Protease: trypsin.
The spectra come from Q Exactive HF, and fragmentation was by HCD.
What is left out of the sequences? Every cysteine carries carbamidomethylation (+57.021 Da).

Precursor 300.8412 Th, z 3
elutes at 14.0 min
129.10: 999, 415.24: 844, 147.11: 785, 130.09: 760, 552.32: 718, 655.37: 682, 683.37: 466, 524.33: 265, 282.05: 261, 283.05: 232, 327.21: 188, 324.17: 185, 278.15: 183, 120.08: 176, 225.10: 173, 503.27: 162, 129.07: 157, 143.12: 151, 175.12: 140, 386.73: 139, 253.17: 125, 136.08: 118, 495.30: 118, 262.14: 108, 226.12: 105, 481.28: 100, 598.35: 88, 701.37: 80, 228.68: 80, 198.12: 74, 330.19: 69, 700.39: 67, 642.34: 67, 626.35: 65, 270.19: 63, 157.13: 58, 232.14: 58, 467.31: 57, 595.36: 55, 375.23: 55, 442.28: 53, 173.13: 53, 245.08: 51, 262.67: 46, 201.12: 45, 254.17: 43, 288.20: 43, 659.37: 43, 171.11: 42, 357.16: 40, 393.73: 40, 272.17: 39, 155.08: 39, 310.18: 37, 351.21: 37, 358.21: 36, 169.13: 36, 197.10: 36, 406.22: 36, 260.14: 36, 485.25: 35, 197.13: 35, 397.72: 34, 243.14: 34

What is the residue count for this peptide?
The peptide is 9 residues long.

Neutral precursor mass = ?
Computed: 899.502 Da. Method: (m/z − 1.00728) × 3.

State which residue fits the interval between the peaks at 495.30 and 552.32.
Subtraction gives 57.02, which matches the residue mass of glycine (G) (57.02).

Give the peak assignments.
y1-H2O 129.10, y8^2 415.24, y1 147.11, y1-NH3 130.09, b6 552.32, a6 524.33, internal GLR 327.21, y2 278.15, y5 503.27, b2 129.07, y7^2 386.73, b5 495.30, internal PGA 226.12, y6^2 330.19, y6-NH3 642.34, a5 467.31, y6 659.37, internal PGAM 357.16, y2-H2O 260.14

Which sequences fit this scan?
{"AGLRPGAMK": "confident"}

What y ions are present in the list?
y1, y2, y5, y6, y7 and y8.

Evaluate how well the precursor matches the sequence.
The computed m/z is 300.8410; the error is therefore +0.7 ppm.